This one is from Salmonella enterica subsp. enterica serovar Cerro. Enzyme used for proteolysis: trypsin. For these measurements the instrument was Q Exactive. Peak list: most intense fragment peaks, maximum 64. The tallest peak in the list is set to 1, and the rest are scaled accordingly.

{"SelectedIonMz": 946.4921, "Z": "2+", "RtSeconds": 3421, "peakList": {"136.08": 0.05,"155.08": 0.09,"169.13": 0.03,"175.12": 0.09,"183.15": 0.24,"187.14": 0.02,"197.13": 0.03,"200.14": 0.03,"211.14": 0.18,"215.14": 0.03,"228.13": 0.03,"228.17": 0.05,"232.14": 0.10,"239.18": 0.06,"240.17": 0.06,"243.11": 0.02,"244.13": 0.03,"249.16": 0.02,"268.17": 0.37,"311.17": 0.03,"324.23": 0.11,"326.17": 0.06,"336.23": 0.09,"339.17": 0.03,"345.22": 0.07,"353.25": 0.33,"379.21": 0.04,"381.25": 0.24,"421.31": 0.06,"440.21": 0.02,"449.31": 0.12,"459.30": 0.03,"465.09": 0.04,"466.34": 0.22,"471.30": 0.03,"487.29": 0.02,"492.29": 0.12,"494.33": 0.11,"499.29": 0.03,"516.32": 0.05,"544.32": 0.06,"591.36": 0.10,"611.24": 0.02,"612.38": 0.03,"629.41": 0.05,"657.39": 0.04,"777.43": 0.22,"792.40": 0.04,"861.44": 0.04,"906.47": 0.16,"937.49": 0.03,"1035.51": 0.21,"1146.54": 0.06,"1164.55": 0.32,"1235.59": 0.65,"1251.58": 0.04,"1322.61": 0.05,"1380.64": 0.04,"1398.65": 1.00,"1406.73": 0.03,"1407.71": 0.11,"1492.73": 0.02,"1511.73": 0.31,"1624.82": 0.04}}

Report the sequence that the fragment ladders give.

For the precursor at m/z 946.4921 in charge state 2+, the neutral mass is 1890.970 Da.

y series from the C-terminal end, starting value H2O + H+ (19.018):
y1 175.12: +156.10 = R
y2 232.14: +57.02 = G
y3 345.22: +113.08 = L/I
y4 492.29: +147.07 = F
y5 591.36: +99.07 = V
y? 777.43: +186.07 = a gap, perhaps W, or A + D, or E + G
y? 906.47: +129.04 = E
y? 1035.51: +129.04 = E
y? 1164.55: +129.04 = E
y? 1235.59: +71.04 = A
y? 1398.65: +163.06 = Y
y? 1511.73: +113.08 = L/I
y? 1624.82: +113.09 = L/I
What is left from the last y ion to MH+: 267.16 = a stretch of undetermined residues

The b-ion series, read from the N-terminus, with a start of 1.007 (one proton):
b? 268.17: +267.16 = a stretch of undetermined residues
b? 381.25: +113.08 = L/I
b? 494.33: +113.08 = L/I
b? 657.39: +163.06 = Y

Sequence with mass gaps: {267.16}LLYAEEE{186.07}VFLGR. Leu and Ile weigh the same, so both are written L.

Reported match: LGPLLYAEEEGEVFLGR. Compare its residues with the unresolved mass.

267.16 = LGP (calculated 267.158)
186.07 = GE (calculated 186.064)
Total: 1890.973 Da calculated, 1890.970 Da from the precursor.

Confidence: very high, 99%
Labelled peaks: 175.12 is y1 +R, 232.14 is y2 +G, 345.22 is y3 +L, 492.29 is y4 +F, 591.36 is y5 +V, 777.43 is y7 +GE, 906.47 is y8 +E, 1035.51 is y9 +E, 1164.55 is y10 +E, 1235.59 is y11 +A, 1398.65 is y12 +Y, 1511.73 is y13 +L, 1624.82 is y14 +L, 861.44 is y15++ +P, 268.17 is b3 +LGP, 381.25 is b4 +L, 494.33 is b5 +L, 657.39 is b6 +Y, 1146.54 is y10-H2O, 1380.64 is y12-H2O, 240.17 is a3, 353.25 is a4, 466.34 is a5, 937.49 is prec-H2O++, 155.08 is internal GP, 183.15 is internal PL-CO, 211.14 is internal PL, 324.23 is internal PLL, 487.29 is internal PLLY, 136.08 is imm(Y)